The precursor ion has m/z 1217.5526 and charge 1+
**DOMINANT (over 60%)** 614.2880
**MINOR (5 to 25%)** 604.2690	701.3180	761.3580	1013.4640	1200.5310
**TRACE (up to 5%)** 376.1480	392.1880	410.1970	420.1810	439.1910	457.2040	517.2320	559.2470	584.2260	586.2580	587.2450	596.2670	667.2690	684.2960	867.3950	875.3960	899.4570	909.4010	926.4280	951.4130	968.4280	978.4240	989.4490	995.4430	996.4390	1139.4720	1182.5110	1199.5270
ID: EVNNFPPQSW
Match probability: 0.99
Modifications: none; Chemical formula: C56H76N14O17; Error: -4.9 ppm; Intensity explained: 91%; Backbone bonds with an ion: 8 of 9; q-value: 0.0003; Neutral mass: 1216.545 Da; Order not fixed by the main ion series: E1-V2
Peak assignments:
410.20: int(PPQS)
420.18: y3+
457.20: b4+
517.23: y4+
586.26: b5-H2O+
587.25: b5-NH3+
596.27: y5-H2O+
604.27: b5+
614.29: y5+
684.30: b6-NH3+
701.32: b6+
761.36: y6+
875.40: y7+
909.40: b8-NH3+
926.43: b8+
989.45: y8+
995.44: b9-H2O+
996.44: b9-NH3+
1013.46: b9+
1199.53: precursor-H2O+
1200.53: precursor-NH3+

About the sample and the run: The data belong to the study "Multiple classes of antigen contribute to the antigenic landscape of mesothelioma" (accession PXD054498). Derived from Homo sapiens. Sample details: material: pleural effusion cells; clinical group: epithelioid malignant pleural mesothelioma; extract: HLA class I peptides (W6/32 immunoprecipitation). Sample preparation did not include digestion with a protease. Source instrument: Bruker Daltonics timsTOF series.